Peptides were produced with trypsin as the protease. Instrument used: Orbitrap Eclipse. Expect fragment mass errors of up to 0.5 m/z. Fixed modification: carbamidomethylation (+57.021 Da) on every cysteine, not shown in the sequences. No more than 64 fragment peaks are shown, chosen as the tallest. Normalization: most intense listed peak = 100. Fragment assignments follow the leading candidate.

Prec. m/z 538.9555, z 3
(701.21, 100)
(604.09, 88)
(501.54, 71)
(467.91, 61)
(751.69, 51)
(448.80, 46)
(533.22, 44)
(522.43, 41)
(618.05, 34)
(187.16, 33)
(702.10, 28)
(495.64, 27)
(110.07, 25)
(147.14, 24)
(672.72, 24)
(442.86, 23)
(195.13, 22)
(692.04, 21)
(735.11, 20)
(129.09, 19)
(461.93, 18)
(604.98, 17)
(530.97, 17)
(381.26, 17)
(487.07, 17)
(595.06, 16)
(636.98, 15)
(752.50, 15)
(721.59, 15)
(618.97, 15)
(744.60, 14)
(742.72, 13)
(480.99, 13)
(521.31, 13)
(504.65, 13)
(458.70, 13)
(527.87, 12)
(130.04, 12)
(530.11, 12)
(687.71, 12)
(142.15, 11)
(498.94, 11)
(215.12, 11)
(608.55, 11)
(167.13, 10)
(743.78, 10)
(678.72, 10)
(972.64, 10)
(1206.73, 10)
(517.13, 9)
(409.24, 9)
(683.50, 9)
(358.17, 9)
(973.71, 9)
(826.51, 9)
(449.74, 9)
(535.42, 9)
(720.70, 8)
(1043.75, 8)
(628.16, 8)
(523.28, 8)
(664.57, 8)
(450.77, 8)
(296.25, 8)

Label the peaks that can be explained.
701.21 (y13²⁺), 604.09 (y11²⁺), 501.54 (y14³⁺), 467.91 (y13³⁺), 751.69 (y14²⁺), 448.80 (b8²⁺ or y12³⁺), 533.22 (prec-H2O³⁺), 522.43 (y10²⁺), 618.05 (b12²⁺), 187.16 (a2), 110.07 (H immonium), 147.14 (y1), 672.72 (y12²⁺), 692.04 (y13-H2O²⁺), 735.11 (b14²⁺), 129.09 (y1-H2O), 381.26 (y3), 487.07 (y9²⁺), 215.12 (b2), 972.64 (y9), 1206.73 (y11), 409.24 (b4), 535.42 (y5), 1043.75 (y10)

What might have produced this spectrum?
LTGHYAPRPSPGPHK
Posterior probability: 99%

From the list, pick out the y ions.
y1, y3, y5, y9, y10, y11, y12, y13 and y14.

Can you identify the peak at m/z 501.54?
The ion y14³⁺ gives the peak at m/z 501.54; it corresponds to the last 14 residues (TGHYAPRPSPGPHK), charge 3+.

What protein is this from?
Ribosomal protein RPS4 (RPS4, A0A125YYJ1), residues 72 to 86.

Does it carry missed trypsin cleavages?
No, none.